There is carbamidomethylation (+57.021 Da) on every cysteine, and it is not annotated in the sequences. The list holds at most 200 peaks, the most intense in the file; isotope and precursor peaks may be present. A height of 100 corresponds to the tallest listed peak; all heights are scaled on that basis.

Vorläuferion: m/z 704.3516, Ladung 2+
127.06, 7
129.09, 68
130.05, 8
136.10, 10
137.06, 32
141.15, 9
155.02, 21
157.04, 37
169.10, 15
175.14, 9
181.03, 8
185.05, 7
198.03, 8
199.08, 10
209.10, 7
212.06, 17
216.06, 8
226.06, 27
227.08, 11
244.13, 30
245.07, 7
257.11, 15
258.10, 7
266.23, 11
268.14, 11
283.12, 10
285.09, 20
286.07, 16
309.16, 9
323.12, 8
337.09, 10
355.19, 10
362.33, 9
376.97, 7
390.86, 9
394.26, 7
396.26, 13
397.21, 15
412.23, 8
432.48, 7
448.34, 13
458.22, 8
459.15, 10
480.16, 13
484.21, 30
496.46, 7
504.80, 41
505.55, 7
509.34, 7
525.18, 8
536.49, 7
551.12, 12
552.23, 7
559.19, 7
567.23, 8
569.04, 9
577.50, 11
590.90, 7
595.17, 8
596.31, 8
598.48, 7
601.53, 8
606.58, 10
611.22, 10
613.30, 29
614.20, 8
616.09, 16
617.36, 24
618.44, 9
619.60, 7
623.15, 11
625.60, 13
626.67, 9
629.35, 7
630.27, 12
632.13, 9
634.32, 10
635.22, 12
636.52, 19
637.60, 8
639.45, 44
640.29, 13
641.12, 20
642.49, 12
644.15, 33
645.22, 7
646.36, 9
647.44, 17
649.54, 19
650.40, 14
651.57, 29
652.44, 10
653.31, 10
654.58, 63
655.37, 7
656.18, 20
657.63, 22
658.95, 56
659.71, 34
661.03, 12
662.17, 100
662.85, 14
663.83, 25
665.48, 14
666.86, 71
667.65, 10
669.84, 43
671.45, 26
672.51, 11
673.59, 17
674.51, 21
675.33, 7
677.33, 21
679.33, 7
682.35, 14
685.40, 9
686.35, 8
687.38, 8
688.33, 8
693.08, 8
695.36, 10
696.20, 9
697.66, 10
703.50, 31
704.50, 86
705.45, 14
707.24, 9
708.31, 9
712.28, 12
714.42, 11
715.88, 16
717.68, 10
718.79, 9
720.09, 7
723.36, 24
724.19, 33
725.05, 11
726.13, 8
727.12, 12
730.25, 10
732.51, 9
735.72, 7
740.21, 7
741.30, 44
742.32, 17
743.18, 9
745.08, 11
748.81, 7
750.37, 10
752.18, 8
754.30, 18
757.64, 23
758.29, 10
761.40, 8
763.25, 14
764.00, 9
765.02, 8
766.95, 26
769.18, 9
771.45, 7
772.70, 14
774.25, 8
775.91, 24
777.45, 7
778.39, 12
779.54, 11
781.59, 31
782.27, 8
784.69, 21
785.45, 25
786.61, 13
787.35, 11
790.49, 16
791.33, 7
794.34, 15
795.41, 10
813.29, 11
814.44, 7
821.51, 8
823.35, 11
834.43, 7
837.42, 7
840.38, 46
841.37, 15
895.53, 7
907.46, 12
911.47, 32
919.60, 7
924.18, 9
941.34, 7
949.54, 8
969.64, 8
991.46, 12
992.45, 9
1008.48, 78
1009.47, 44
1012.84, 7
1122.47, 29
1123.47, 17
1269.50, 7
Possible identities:
1) GVENPAVQESNQK[Label:13C(6)15N(2)] (confidence 99%)
Molecular formula: C51[13C]6H94N16[15N]2O23; Monoisotopic mass: 1406.6881 Da; Error: +0.4 ppm; Explained intensity: 22%; Bond coverage: 11 of 12; Protein match: Serine/threonine-protein kinase greatwall (MASTL, Q96GX5); Residues: 622-634
Fragment assignments: 155.02 y1 | 283.12 y2 | 397.21 y3 | 484.21 y4 | 613.30 y5 | 741.30 y6 | 840.38 y7 | 911.47 y8 | 1008.48 y9 | 504.80 y9(2+) | 1122.47 y10 | 157.04 b2 | 286.07 b3 | 137.06 y1-H2O | 595.17 y5-H2O | 823.35 y7-NH3 | 991.46 y9-NH3 | 268.14 b3-H2O | 480.16 b5-NH3 | 129.09 a2 | 695.36 p-H2O(2+) | 614.20 y5 13C | 742.32 y6 13C | 841.37 y7 13C | 992.45 y9-NH3 13C | 1009.47 y9 13C | 1123.47 y10 13C

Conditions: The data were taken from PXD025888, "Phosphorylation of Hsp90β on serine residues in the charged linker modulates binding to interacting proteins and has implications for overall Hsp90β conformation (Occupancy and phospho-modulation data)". The specimen is from Homo sapiens. Data were collected on Orbitrap Fusion. Fragment m/z values are accurate only to about 0.5.